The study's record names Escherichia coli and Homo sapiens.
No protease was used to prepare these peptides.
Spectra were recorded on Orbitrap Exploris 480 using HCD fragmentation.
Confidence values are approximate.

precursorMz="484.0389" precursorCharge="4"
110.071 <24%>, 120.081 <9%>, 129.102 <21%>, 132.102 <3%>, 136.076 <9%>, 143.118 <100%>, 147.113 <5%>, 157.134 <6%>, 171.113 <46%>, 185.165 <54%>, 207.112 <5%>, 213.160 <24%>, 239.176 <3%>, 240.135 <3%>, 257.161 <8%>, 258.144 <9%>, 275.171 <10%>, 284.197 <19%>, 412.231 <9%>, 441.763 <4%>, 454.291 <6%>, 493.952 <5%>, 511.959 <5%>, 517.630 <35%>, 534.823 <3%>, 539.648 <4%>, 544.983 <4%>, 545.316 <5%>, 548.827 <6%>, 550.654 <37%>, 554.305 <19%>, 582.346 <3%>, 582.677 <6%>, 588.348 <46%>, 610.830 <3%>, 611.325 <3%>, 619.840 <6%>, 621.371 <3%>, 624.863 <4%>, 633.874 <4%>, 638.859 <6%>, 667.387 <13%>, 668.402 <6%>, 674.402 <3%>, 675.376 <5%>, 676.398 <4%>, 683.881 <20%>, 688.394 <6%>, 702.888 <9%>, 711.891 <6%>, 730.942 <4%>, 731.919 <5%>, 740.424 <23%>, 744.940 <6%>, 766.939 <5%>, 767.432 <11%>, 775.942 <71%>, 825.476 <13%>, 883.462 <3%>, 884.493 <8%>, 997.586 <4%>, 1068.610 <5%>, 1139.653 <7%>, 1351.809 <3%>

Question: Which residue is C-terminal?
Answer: Lysine (K)

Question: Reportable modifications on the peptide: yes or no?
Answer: No, none to report.

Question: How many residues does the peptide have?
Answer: Its length is 18 residues.

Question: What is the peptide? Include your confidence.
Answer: AVLVALKRAQSELAAHQK
Probability correct: 99%
Lower-ranked matches: none in contention

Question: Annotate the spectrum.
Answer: 110.07: imm. H | 129.10: y1-H2O | 143.12: a2 | 147.11: y1 | 171.11: b2 | 185.17: internal VL-CO | 213.16: internal VL | 257.16: y2-H2O | 258.14: y2-NH3 | 275.17: y2 | 284.20: b3 | 412.23: y3 | 493.95: y13+++ | 517.63: y14+++ | 550.65: y15+++ | 554.31: y5 | 588.35: y16+++ | 610.83: y11-H2O++ | 611.33: y11-NH3++ | 619.84: y11++ | 621.37: y17+++ | 633.87: b12++ | 667.39: y6 | 683.88: y12++ | 740.42: y13++ | 766.94: y14-H2O++ | 767.43: y14-NH3++ | 775.94: y14++ | 825.48: y15++ | 883.46: y8